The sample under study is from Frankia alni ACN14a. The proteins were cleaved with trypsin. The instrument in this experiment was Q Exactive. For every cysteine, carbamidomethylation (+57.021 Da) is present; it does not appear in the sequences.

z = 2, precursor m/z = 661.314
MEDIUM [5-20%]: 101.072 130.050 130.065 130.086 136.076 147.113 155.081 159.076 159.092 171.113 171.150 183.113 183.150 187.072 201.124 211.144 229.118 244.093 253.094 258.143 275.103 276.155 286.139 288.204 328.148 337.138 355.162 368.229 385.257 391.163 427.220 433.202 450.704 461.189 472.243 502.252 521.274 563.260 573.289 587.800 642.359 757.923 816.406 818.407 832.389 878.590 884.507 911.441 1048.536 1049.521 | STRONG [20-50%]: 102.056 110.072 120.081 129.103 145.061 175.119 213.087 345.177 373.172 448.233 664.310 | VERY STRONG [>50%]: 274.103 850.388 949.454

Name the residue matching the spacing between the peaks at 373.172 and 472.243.
That is a gap of 99.071, so it matches valine (V) (residue mass 99.068).

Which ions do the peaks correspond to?
175.119 y1 +R | 448.233 y3 +LC | 563.260 y4 +D | 664.310 y5 +T | 850.388 y6 +W | 949.454 y7 +V | 145.061 b2 +SG | 274.103 b3 +E | 373.172 b4 +V | 472.243 b5 +V | 355.162 b4-H2O | 345.177 a4 | 159.076 int GE-CO | 187.072 int GE | 201.124 int EV-CO | 229.118 int EV | 286.139 int GEV | 102.056 E immonium | 159.092 W immonium

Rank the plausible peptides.
SGEVVWTDLCR (very high)

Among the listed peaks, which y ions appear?
y1, y3, y4, y5, y6 and y7.